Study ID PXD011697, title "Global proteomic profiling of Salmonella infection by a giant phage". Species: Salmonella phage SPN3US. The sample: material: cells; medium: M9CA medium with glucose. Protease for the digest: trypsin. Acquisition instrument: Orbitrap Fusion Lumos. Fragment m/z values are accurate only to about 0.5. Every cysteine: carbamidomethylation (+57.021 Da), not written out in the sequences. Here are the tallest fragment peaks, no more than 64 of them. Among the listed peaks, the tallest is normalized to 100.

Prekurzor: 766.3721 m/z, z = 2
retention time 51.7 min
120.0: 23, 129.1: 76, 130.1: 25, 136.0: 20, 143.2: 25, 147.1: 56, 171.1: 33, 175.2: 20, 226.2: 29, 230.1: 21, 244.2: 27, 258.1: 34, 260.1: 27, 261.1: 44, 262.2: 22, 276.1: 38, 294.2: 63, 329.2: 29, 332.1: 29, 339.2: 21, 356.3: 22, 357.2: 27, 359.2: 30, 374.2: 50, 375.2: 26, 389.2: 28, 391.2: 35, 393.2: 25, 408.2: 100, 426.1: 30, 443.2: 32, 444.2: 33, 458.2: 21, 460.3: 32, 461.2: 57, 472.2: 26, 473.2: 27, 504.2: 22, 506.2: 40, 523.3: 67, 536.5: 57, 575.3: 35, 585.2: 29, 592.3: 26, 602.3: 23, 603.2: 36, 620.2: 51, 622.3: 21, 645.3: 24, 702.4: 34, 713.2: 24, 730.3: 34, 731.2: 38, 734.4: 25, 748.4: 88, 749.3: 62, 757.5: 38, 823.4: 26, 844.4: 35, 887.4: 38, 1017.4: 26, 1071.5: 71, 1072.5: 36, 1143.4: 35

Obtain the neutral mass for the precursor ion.
That works out to 1530.730 Da: (m/z − 1.00728) × 2.

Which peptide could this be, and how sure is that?
KANM[+15.9949]LAHMETQNK, almost certain

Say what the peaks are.
129.1 y(1)-H2O
147.1 y(1)
261.1 y(2)
389.2 y(3)
443.2 b(4)-H2O
444.2 b(4)-NH3 or y(7)++
461.2 b(4)
472.2 y(4)-H2O
473.2 y(4)-NH3
536.5 y(9)++
602.3 y(5)-NH3
645.3 b(6)
702.4 y(12)++
757.5 precursor-H2O++
887.4 y(7)
1071.5 y(9)
1072.5 y(9) isotope
1143.4 b(10)

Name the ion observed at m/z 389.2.
The m/z 389.2 peak is y(3), meaning the last 3 residues (QNK), charge 1+.

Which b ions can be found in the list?
b4, b6 and b10.

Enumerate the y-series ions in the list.
y1, y2, y3, y7, y9 and y12.

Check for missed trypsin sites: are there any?
n = 1; after K1.